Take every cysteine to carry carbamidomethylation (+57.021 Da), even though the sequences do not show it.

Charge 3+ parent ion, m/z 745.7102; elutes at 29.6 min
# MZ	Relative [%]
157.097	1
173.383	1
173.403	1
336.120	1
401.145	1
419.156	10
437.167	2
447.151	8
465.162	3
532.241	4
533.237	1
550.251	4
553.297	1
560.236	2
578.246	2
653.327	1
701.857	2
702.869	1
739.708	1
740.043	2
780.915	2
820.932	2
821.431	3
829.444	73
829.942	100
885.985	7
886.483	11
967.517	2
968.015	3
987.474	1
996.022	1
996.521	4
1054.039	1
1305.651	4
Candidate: Q[Deamidated]N[Deamidated]GYIPGVRPGQATQQYLSR
Conf.: more likely than not
Next best: n/a
Observed mass: 2234.109 Da
Ions assigned: y15++ isotope 829.942, y15++ 829.444, y16++ isotope 886.483, b4-H2O 447.151, y16++ 885.985, a5 550.251, y17++ isotope 968.015, b4 465.162, y15-NH3++ isotope 821.431, y17++ 967.517, a4 437.167, y15-NH3++ 820.932, b5 578.246, y14++ 780.915, prec-H2O+++ isotope 740.043, b5-H2O 560.236, int. N[Deamidated]GY 336.120, y12++ 702.869, prec-H2O+++ 739.708, y18++ 996.022, int. GV 157.097

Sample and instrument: Taxonomy: Ferrimicrobium acidiphilum DSM 19497. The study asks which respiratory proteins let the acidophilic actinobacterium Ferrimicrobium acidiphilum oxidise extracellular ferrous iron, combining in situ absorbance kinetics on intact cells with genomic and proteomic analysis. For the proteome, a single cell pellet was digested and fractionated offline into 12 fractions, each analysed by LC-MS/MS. Conditions of this sample: run type: fraction series; strain: DSM 19497; material: cells; fraction: basic reverse phase fraction 09. Protein digestion was performed with trypsin. Spectra were recorded on Orbitrap Fusion using HCD fragmentation.